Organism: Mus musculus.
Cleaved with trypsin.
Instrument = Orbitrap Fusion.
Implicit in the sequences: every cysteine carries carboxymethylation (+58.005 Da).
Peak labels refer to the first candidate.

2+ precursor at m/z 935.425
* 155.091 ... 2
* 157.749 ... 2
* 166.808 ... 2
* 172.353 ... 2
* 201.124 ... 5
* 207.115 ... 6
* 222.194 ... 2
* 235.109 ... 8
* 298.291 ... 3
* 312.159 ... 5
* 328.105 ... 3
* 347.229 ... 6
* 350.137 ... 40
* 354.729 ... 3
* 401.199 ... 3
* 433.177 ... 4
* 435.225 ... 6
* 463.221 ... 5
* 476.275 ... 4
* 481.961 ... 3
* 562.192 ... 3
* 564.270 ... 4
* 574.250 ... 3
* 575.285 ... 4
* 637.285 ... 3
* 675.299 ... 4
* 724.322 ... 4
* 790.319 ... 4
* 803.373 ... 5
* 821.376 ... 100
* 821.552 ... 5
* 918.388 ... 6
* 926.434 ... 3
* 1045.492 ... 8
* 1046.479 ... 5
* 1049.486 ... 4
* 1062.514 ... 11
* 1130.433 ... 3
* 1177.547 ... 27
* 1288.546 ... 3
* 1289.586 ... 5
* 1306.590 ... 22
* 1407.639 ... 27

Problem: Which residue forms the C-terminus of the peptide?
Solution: K = lysine.

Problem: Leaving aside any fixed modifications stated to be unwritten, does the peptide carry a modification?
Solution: No, none to report.

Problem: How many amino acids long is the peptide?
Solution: 16 amino acid residues.

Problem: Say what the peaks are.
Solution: {"y3": 347.229, "y4": 476.275, "y5": 637.285, "y6": 724.322, "y7": 821.376, "y9": 1062.514, "y10": 1177.547, "y11": 1306.590, "y12": 1407.639, "b2": 235.109, "b3": 350.137, "b4": 463.221, "b5": 564.270, "b9": 1049.486, "y9-17": 1045.492, "b6-18": 675.299, "b8-18": 918.388, "a2": 207.115, "a4": 435.225, "internal SL": 201.124}

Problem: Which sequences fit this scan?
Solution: YADLTEDQLPSCESLK
ID confidence: very high

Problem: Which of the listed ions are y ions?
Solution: y3, y4, y5, y6, y7, y9, y10, y11 and y12.

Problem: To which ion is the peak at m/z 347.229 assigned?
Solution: m/z 347.229, ion y3, the last 3 residues (SLK), charge 1+.